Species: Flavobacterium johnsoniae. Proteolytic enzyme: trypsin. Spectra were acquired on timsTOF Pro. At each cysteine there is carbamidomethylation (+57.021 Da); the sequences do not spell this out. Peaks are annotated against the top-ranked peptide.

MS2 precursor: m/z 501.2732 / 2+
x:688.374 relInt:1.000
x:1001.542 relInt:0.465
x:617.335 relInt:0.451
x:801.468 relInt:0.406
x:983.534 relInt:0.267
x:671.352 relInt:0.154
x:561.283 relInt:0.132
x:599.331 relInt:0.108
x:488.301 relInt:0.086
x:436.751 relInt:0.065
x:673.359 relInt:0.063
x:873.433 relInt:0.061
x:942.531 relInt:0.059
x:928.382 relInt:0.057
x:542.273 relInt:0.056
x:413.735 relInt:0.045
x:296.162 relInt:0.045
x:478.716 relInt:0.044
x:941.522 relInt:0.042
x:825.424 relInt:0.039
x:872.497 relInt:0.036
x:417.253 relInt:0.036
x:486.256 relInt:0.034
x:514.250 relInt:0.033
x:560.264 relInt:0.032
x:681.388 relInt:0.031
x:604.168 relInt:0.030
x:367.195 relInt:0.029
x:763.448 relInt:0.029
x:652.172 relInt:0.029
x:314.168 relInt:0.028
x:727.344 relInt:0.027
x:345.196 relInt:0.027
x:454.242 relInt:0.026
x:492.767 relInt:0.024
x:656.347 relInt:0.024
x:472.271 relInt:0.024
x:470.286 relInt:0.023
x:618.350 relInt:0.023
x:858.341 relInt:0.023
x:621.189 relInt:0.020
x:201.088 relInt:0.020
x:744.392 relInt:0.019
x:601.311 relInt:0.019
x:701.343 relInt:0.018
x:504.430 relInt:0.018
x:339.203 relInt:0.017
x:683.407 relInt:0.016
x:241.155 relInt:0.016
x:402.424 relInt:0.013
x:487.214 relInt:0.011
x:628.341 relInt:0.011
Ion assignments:
* 688.374 = y6
* 1001.542 = precursor
* 617.335 = y5
* 801.468 = y7
* 671.352 = y6-NH3
* 599.331 = y5-H2O
* 488.301 = y4
* 436.751 = y8²⁺
* 296.162 = b3-H2O
* 872.497 = y8
* 417.253 = y3
* 486.256 = a5
* 514.250 = b5
* 367.195 = b4-H2O
* 314.168 = b3
* 492.767 = precursor-NH3²⁺
* 470.286 = y4-H2O
* 201.088 = b2
Top hit: EAIAEANRK (99%)
Modifications: none
Explained intensity: 69%
Backbone bonds with an ion: 6 of 8
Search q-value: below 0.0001
Neutral mass: 1000.532 Da